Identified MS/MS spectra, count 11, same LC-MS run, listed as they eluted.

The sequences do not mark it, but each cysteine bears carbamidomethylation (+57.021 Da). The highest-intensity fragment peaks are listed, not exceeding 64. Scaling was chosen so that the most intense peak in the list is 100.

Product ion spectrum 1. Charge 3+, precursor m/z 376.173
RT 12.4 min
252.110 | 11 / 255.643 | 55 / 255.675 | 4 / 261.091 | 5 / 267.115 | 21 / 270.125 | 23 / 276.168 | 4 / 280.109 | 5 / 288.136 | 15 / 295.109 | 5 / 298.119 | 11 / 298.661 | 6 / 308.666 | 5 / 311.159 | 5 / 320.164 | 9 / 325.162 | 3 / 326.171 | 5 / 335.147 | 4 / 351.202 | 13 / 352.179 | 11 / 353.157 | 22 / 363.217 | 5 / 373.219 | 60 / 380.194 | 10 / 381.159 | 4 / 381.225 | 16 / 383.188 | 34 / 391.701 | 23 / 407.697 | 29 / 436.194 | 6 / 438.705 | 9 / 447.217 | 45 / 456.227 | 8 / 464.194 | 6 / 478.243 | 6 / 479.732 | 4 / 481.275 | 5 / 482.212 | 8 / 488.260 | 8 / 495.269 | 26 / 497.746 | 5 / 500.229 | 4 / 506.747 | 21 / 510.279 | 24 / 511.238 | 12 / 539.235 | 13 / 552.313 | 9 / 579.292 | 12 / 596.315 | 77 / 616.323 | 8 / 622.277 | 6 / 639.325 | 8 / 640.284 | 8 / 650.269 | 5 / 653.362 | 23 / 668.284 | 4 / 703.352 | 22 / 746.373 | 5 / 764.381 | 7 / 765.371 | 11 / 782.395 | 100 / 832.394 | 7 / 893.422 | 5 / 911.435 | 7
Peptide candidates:
#1 YMESGAHFGK (prob. 0.90)
Ions assigned: 267.115 a2; 295.109 b2; 308.666 y6++; 351.202 y3; 352.179 y7++; 407.697 y8-H2O++; 488.260 y4; 616.323 y6; 703.352 y7; 832.394 y8
Further peaks fit a co-eluting peptide: LTEWTNHPK (3+), giving 381.225 y3; 495.269 y4; 596.315 y5; 782.395 y6; 911.435 y7

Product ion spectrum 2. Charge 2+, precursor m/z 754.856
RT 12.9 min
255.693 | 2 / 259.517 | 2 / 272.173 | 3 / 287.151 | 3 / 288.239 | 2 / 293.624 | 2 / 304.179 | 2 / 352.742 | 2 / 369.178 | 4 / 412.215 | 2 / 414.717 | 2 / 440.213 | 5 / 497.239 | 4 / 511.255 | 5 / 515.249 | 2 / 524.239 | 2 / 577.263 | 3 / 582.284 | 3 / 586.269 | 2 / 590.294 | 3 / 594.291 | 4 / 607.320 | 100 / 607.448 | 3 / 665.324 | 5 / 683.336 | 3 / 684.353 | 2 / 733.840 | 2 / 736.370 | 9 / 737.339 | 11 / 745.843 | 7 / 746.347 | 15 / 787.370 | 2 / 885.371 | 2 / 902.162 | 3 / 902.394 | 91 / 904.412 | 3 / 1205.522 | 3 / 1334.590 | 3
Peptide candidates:
#1 FRGHSMADPATYR (prob. 0.90)
Ions assigned: 287.151 b2-NH3; 304.179 b2; 577.263 b11-H2O++; 586.269 b11++; 590.294 y5-NH3; 607.320 y5; 745.843 prec-H2O++; 746.347 prec-NH3++; 787.370 b7; 885.371 b8-NH3; 902.394 b8; 1205.522 y11; 1334.590 b12

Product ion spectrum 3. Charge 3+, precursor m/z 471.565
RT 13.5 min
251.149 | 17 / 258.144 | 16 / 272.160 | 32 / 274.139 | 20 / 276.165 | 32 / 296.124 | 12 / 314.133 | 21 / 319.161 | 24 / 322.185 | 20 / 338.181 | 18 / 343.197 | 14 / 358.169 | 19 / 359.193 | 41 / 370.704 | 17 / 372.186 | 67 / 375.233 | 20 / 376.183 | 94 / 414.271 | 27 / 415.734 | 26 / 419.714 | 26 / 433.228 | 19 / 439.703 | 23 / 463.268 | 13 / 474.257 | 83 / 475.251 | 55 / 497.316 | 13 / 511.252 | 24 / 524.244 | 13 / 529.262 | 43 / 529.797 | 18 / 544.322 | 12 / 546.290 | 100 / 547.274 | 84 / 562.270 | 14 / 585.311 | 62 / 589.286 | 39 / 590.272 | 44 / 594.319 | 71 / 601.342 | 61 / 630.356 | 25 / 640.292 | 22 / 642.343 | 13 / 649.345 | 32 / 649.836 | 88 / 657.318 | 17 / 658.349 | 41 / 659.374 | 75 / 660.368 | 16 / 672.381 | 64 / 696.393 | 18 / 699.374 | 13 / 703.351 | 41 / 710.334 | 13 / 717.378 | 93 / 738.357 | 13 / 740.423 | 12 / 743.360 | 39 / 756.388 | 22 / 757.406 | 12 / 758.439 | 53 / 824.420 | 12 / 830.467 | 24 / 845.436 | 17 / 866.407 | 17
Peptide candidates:
#1 SDLHHLYPTDSK (prob. 0.90)
Ions assigned: 274.139 y5++; 529.262 y5-H2O; 547.274 y5; 562.270 a5; 590.272 b5; 703.351 b6; 710.334 y6; 866.407 b7

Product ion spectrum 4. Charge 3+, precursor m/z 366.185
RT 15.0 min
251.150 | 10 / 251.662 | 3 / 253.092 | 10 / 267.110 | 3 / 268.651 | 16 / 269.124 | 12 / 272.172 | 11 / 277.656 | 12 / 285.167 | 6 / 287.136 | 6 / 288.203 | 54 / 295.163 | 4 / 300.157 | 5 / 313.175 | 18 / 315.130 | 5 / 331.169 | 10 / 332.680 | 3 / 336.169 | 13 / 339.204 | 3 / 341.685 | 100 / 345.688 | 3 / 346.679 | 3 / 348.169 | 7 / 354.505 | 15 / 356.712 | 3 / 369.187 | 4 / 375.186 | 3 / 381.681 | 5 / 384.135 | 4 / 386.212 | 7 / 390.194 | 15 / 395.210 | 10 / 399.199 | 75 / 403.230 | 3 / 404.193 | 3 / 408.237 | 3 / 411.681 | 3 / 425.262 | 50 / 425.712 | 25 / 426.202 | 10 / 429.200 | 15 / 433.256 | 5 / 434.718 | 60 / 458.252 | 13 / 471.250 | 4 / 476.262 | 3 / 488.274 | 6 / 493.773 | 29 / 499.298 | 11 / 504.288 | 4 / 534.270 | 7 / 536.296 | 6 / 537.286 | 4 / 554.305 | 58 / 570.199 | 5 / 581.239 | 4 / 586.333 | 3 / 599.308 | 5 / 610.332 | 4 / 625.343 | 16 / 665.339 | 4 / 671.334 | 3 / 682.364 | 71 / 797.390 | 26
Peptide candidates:
#1 DLADGAEHLR (prob. 0.99)
Ions assigned: 251.150 int. HL; 267.110 int. EH; 268.651 y4-H2O++; 277.656 y4++; 288.203 y2; 300.157 b3; 313.175 y5++; 315.130 int. ADGA; 332.680 y6-H2O++; 341.685 y6++; 390.194 y7-H2O++; 399.199 y7++; 408.237 y3-NH3; 425.262 y3; 425.712 y8-H2O++; 426.202 y8-NH3++; 434.718 y8++; 536.296 y4-H2O; 554.305 y4; 625.343 y5; 665.339 y6-NH3; 682.364 y6; 797.390 y7
Further peaks fit a co-eluting peptide: EIGEHMDIR (3+), giving 403.230 y3; 429.200 b4; 534.270 y4; 671.334 y5

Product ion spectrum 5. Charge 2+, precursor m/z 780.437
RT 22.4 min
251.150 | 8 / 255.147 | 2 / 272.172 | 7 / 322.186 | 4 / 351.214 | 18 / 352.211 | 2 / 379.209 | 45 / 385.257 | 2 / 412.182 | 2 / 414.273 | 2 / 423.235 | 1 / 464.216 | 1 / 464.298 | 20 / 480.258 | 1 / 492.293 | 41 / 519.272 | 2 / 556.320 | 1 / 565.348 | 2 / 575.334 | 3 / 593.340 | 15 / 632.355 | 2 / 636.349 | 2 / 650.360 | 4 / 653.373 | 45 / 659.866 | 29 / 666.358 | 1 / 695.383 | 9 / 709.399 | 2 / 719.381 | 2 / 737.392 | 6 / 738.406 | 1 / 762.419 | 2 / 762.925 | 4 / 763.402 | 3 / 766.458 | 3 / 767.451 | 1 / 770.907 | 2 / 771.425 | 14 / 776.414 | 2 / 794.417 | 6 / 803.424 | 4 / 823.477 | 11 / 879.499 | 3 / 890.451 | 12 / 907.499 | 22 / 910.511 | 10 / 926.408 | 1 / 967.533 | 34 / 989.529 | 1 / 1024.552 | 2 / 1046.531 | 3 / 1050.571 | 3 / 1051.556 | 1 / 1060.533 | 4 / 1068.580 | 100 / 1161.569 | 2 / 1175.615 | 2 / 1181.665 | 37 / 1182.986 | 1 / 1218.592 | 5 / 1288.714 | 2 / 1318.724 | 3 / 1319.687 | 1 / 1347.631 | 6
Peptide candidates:
#1 GLAHITGSGIPGNLPR (prob. 0.99)
Ions assigned: 251.150 int. HI; 255.147 y2-NH3; 272.172 y2; 322.186 int. LAH; 351.214 a4; 379.209 b4; 385.257 y3; 423.235 int. AHIT; 464.298 a5; 492.293 b5; 556.320 y5; 565.348 a6; 575.334 b6-H2O; 593.340 b6; 632.355 b7-H2O; 636.349 y6-NH3; 650.360 b7; 653.373 y6; 659.866 y13++; 695.383 y14++; 709.399 a8; 719.381 b8-H2O; 737.392 b8; 766.458 y7; 771.425 prec-H2O++; 794.417 b9; 823.477 y8; 879.499 a10; 907.499 b10; 910.511 y9; 967.533 y10; 1050.571 y11-H2O; 1051.556 y11-NH3; 1068.580 y11; 1175.615 b13; 1181.665 y12; 1318.724 y13

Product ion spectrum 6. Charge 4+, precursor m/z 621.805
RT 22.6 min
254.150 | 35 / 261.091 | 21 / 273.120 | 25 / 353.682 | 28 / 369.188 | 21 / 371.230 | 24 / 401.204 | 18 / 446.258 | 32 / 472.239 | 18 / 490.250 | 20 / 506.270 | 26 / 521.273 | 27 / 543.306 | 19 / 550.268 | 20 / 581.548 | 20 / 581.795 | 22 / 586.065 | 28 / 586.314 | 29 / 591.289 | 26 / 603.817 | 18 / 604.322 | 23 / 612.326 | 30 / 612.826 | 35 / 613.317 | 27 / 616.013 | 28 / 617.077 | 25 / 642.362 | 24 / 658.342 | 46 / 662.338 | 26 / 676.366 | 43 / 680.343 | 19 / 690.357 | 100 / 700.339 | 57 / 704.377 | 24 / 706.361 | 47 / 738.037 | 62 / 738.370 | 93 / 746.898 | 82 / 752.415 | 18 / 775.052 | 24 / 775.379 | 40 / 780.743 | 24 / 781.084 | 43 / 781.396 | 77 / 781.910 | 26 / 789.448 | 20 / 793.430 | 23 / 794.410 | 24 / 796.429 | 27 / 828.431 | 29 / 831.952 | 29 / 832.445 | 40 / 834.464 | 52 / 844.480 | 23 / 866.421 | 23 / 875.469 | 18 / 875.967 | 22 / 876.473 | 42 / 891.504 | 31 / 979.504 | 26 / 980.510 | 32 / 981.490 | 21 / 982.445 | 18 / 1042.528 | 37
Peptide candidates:
#1 SGQLDEAEYERHLQGLPDVAEK (prob. 0.90)
Ions assigned: 273.120 b3; 446.258 y4; 603.817 y11++; 604.322 y11++ iso1; 658.342 y6; 700.339 y18+++; 738.037 y19+++; 738.370 y19+++ iso1; 828.431 y8

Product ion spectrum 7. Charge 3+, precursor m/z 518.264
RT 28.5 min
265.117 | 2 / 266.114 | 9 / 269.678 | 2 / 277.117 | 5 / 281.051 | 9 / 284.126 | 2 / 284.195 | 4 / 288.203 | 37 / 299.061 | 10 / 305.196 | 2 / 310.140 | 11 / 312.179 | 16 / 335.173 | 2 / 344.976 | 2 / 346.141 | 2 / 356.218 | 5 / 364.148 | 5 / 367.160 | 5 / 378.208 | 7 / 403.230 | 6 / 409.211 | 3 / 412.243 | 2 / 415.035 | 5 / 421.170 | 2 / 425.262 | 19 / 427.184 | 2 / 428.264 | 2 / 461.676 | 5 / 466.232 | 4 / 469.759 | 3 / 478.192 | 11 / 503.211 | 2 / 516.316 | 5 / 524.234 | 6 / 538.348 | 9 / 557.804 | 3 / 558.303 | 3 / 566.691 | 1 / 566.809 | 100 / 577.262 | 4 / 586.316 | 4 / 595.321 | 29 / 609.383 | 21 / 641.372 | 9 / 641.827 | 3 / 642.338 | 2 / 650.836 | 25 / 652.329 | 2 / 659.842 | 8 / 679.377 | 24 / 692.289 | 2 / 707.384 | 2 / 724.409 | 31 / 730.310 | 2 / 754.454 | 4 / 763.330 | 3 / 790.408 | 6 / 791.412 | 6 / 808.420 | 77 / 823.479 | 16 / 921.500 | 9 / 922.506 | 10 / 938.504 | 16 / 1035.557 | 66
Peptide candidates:
#1 SFEGPPDVDALLHR (prob. 0.99)
Ions assigned: 266.114 int. EGP-H2O; 269.678 y4++; 277.117 int. FE; 284.126 int. EGP; 305.196 y5++; 310.140 int. PPD; 312.179 y2; 346.141 b3-H2O; 364.148 b3; 367.160 int. GPPD; 409.211 int. PPDV; 412.243 y7++; 421.170 b4; 425.262 y3; 427.184 int. PDVD; 469.759 y8++; 524.234 int. PPDVD; 538.348 y4; 557.804 y10-H2O++; 558.303 y10-H2O++ iso1; 566.809 y10++; 586.316 y11-H2O++; 595.321 y11++; 609.383 y5; 650.836 y12-H2O++; 659.842 y12++; 707.384 y6-NH3; 724.409 y6; 730.310 b7; 823.479 y7; 938.504 y8; 1035.557 y9
Further peaks fit a co-eluting peptide: LIEYLDLR (2+), giving 288.203 y2; 356.218 b3; 403.230 y3; 516.316 y4; 679.377 y5; 808.420 y6; 921.500 y7

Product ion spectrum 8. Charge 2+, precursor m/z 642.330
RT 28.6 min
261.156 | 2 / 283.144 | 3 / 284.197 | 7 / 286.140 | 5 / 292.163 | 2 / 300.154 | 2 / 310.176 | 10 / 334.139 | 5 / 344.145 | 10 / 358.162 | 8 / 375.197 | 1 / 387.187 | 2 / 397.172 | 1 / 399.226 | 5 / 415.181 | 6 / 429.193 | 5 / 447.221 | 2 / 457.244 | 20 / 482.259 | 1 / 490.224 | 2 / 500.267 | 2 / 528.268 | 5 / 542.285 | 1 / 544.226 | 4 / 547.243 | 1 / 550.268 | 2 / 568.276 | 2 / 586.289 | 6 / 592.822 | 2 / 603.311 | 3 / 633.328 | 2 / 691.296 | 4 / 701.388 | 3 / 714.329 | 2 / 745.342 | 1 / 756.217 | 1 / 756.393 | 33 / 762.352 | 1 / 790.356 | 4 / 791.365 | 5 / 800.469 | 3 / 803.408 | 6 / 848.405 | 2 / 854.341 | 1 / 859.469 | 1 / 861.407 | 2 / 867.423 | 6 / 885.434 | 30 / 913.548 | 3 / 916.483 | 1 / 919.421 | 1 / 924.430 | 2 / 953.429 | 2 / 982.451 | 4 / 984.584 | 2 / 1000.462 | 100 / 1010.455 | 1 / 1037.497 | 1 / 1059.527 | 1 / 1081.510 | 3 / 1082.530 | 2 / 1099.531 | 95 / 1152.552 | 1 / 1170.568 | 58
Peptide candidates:
#1 IAVDELGEFYK (prob. 0.99)
Ions assigned: 284.197 b3; 286.140 int. AVD; 300.154 int. ELG; 310.176 y2; 334.139 int. GEF; 344.145 int. VDE; 358.162 int. DEL; 399.226 b4; 415.181 int. AVDE; 447.221 int. LGEF; 457.244 y3; 528.268 b5; 550.268 y9++; 568.276 y4-H2O; 586.289 y4; 633.328 prec-H2O++; 756.393 y6; 867.423 y7-H2O; 885.434 y7; 982.451 y8-H2O; 1000.462 y8; 1081.510 y9-H2O; 1099.531 y9; 1152.552 y10-H2O; 1170.568 y10

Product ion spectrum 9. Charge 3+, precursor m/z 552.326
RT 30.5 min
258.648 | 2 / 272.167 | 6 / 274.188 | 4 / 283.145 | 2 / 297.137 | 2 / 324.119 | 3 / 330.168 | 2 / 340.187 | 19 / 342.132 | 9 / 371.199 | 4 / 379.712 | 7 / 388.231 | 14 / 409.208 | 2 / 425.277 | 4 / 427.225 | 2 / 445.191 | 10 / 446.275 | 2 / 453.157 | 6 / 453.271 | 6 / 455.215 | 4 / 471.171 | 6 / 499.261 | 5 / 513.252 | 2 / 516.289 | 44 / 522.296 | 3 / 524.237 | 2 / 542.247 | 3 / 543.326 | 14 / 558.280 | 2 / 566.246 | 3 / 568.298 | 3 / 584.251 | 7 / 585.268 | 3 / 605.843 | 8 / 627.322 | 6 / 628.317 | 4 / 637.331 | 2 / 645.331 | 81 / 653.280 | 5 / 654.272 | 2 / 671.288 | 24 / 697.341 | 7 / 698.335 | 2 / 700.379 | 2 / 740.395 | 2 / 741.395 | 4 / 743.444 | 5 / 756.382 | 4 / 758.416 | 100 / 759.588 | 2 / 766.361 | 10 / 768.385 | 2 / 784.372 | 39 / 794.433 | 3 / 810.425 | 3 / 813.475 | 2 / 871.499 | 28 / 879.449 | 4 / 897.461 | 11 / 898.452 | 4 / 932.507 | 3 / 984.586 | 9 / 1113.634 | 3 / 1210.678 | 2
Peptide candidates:
#1 VKGNPGFLVSIPASLR (prob. 0.90)
Ions assigned: 272.167 y5++; 446.275 y4; 543.326 y5; 700.379 b7; 743.444 y7

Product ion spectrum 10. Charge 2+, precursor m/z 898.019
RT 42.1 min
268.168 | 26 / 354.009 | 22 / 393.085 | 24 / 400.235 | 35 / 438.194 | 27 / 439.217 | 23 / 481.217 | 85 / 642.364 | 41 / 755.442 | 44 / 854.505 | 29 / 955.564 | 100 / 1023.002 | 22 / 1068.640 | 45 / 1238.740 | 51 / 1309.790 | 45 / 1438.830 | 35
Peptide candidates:
#1 LTAAEAGLLTVLELPAGR (prob. 0.99)
Ions assigned: 268.168 b3-H2O; 400.235 y4; 642.364 y6; 755.442 y7; 854.505 y8; 955.564 y9; 1068.640 y10; 1238.740 y12; 1309.790 y13; 1438.830 y14

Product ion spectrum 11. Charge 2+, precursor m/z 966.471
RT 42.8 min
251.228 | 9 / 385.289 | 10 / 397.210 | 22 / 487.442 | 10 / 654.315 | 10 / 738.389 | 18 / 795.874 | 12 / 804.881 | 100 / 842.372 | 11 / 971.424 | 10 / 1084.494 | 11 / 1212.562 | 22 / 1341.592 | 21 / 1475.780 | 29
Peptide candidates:
#1 (-17.03)-QIVPGLEGALEGMSFGESK (prob. 0.90)
Ions assigned: 397.210 int. PGLE; 654.315 y6; 795.874 y16-H2O++; 804.881 y16++; 842.372 y8; 971.424 y9; 1084.494 y10; 1212.562 y12; 1341.592 y13

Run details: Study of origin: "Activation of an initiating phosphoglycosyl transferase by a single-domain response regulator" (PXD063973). This one is from Myxococcus xanthus DK 1622. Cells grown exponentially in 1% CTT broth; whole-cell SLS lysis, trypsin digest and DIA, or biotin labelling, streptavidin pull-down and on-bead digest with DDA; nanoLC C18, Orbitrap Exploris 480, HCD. Sample details: strain: DK1622 background; material: cells. Digestion enzyme: trypsin. Fragmentation by HCD; spectra measured on Orbitrap Exploris 480.